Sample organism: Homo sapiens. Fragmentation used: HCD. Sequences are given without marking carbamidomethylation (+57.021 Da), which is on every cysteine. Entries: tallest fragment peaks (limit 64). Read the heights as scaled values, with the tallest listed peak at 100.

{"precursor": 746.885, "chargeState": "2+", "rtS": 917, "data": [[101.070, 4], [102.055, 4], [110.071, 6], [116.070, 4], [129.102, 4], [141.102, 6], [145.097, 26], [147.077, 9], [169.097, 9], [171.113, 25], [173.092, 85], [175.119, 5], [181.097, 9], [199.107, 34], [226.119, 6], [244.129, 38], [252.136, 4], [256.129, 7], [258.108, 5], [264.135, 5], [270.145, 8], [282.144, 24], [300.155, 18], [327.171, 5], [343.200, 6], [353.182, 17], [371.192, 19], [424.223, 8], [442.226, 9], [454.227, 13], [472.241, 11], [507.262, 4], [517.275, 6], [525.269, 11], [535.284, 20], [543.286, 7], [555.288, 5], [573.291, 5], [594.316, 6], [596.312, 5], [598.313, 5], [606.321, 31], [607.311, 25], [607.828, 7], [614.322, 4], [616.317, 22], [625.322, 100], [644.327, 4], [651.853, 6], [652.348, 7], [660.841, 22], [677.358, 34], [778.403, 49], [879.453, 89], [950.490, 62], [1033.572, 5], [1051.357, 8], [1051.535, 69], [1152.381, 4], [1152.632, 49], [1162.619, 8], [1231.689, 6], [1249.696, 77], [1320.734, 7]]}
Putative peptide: TAAPTTATTAASTTAR (confidence 0.99)
Chemical formula: C60H105N19O25
Bonds covered: 10 of 15
From protein: Mucin-like protein 1 (MUCL1, Q96DR8)
Protein positions: 55-70
Taxon: Homo sapiens
Precursor neutral mass: 1491.755 Da
Residues the ladder does not order: T1-A2, P4-T5, S12-A15
Labelled peaks: 141.102: int(AP-CO), 145.097: a2, 169.097: int(AP), 171.113: int(PT-CO), 173.092: b2, 175.119: y1, 181.097: int(PT-H2O), 199.107: int(PT), 226.119: b3-H2O, 244.129: b3, 252.136: int(APT-H2O), 270.145: int(APT), 282.144: int(PTT-H2O), 300.155: int(PTT), 371.192: int(APTT), 424.223: b5-H2O, 442.226: b5, 472.241: int(PTTAT), 517.275: y5-H2O, 525.269: b6-H2O, 535.284: y5, 573.291: int(PTTATT), 606.321: y6, 616.317: y13-H2O²⁺, 625.322: y13²⁺, 660.841: y14²⁺, 677.358: y7, 778.403: y8, 879.453: y9, 950.490: y10, 1051.535: y11